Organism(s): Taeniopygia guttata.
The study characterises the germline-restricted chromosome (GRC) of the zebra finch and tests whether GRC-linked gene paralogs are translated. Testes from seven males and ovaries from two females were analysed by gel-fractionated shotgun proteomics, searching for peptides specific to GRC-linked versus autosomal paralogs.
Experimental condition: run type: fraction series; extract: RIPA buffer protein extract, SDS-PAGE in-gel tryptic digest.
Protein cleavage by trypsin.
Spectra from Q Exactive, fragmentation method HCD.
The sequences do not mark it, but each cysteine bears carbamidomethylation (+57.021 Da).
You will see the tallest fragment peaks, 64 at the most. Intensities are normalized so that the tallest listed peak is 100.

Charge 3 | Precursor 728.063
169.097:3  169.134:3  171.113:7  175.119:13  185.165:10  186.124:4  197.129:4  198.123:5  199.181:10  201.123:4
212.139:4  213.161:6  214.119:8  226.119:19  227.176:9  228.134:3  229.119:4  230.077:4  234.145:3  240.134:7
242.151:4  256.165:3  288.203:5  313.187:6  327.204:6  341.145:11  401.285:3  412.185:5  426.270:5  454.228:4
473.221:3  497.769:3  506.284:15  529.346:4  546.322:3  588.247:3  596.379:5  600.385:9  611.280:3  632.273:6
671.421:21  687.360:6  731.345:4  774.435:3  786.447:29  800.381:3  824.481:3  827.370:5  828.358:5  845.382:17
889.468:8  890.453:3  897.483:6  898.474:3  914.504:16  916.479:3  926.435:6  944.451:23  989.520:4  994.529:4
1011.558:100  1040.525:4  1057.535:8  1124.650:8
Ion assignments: 234.145 y2 | 546.322 y6 | 774.435 y8 | 889.468 y9 | 171.113 b1 | 242.151 b5++ | 596.379 b6 | 824.481 b8 | 201.123 y4-NH3++
Best candidate: [Acetyl]-KVAAALVEAANNVDDLAGALSK (0.35)